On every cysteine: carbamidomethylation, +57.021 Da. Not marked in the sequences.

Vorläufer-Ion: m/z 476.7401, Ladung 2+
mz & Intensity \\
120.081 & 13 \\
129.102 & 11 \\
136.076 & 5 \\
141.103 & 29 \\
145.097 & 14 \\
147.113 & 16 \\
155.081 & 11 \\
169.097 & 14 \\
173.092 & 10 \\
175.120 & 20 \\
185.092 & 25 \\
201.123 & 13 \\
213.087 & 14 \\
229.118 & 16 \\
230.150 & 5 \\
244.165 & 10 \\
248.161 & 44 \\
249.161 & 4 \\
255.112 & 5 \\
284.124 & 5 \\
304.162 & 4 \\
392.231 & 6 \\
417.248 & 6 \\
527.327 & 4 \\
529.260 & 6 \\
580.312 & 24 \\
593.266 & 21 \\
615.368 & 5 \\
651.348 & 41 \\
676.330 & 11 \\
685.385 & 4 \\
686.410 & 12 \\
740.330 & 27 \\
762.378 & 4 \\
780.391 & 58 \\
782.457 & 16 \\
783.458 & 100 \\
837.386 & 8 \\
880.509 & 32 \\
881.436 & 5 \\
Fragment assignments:
ion	m/z
immonium Y	136.076
a2	145.097
b2-H2O	155.081
b2	173.092
y1	175.120
b3-H2O	284.124
y2	304.162
y3	417.248
y4	580.312
y5	651.348
y6-H2O	762.378
y6	780.391
y7	881.436
Peptide candidates:
1. ATEAYLER, probability 0.99
Modified residues: none
Formula: C41H65N11O15
Precursor mass error: -0.5 ppm
Share of listed intensity explained: 30%
Bonds covered: 7 of 7
Neutral mass: 951.466 Da
Residues whose order the peaks leave open: none

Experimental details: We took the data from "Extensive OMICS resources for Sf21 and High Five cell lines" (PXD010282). Organisms in this study: Spodoptera frugiperda and Trichoplusia ni. Recorded for this sample: strain: High Five; material: cells; extract: tryptic peptides, high pH reversed-phase prefractionated; method: MaxQuant Andromeda peak list, HCD FTMS. For digestion, trypsin was used. Fragment peaks have been charge-reduced to 1+ wherever their charge could be determined.